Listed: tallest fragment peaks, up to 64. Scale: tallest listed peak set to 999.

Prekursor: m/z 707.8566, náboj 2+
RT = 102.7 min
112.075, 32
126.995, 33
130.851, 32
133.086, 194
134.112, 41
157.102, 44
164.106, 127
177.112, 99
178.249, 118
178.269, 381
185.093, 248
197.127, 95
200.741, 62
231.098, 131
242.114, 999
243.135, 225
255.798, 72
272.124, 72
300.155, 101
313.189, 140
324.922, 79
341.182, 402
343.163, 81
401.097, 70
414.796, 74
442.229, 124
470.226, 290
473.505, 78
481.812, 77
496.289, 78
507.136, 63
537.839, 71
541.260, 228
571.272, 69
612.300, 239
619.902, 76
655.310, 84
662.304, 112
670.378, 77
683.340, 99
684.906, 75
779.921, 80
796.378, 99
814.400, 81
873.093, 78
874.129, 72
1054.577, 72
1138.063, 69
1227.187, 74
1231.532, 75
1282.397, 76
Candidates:
1. [+42.0106]-AAGVEAAAEVAATEI, probability 99%
Modifications: acetylation on the N-terminus; Cleavages seen: 7 of 14; Protein match: Heterogeneous nuclear ribonucleoprotein M (HNRNPM, P52272); Location: 2-16; Protein's organism: Homo sapiens; Precursor neutral mass: 1413.699 Da; Order taken from the database: A1-A2, E9-I15
Marked peaks:
b2	185.093
internal TE	231.098
b3	242.114
y2-H2O	243.135
internal EAA	272.124
internal VEA	300.155
a4	313.189
b4	341.182
internal EAAA	343.163
a5	442.229
b5	470.226
b6	541.260
b7	612.300
b8	683.340

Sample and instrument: The sample under study is from Homo sapiens. No protease was used to prepare these peptides. Which fragmentation method? HCD.